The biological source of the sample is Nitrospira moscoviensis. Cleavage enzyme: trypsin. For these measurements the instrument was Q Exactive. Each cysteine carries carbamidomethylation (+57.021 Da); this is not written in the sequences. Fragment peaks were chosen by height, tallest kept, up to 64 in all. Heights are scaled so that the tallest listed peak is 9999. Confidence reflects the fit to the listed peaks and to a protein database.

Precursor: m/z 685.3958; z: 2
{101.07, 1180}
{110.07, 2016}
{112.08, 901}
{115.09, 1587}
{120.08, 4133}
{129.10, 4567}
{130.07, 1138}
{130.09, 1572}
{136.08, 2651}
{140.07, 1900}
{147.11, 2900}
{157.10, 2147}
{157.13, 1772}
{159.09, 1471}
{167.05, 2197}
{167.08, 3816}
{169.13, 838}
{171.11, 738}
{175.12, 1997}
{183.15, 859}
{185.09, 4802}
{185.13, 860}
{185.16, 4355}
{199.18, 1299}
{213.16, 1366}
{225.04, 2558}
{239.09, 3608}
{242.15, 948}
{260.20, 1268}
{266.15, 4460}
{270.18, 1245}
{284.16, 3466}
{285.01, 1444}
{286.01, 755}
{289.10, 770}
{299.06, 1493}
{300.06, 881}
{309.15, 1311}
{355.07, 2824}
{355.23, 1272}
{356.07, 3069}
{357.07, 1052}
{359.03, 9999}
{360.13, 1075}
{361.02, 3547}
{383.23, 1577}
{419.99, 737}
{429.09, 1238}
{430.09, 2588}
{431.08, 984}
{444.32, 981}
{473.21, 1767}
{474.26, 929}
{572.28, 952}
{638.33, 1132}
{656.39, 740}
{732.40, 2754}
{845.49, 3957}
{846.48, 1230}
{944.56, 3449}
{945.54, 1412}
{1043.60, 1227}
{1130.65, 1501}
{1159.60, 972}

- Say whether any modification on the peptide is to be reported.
  Negative.

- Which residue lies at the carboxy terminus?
  Lysine, K.

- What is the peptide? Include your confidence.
  AAPSVVLCQALLK (0.99)

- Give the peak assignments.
  101.07 = Q immonium, 115.09 = a2, 129.10 = y1-H2O, 130.09 = y1-NH3, 147.11 = y1, 260.20 = y2, 309.15 = b4-H2O, 444.32 = y4, 732.40 = y6, 845.49 = y7, 944.56 = y8, 1130.65 = y10